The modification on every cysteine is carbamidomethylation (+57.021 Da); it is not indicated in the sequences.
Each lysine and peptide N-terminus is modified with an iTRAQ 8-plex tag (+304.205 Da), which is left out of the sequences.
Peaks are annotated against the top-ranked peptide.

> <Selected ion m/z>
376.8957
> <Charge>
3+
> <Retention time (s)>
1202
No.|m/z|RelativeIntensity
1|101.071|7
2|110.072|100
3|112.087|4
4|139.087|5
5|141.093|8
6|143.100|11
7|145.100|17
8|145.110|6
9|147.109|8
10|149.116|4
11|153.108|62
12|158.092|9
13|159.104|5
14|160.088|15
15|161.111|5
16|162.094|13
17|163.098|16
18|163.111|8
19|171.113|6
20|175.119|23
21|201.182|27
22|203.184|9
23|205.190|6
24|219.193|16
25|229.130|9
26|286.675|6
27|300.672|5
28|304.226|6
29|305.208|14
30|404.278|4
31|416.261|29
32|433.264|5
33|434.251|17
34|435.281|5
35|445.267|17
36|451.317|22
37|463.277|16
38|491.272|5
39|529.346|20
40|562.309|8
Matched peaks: y1 +R at 175.119, y4 +GLA at 416.261, y5 +L at 529.346, b2 +AS at 463.277, b3++ +H at 300.672, y1-NH3 at 158.092, y2-NH3 at 229.130, b2-H2O at 445.267, b6-H2O++ at 433.264, int. LG at 171.113, Imm-H at 110.072, Imm-R-NH3 at 112.087
First choice: ASHLGLAR 99%
Elemental formula: C42[13C]7H85N16[15N]O13
Calculated mass: 1127.6718 Da
Precursor mass error: -5.8 ppm
Matched intensity: 42%
Backbone bonds with an ion: 4 of 7
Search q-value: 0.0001
Species: Homo sapiens
Order not fixed by the main ion series: A1-S2, G5-A7

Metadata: Organism: Homo sapiens. Recorded for this sample: material: uterosacral ligament connective tissue. Proteolysis: trypsin. Acquisition instrument: Q Exactive.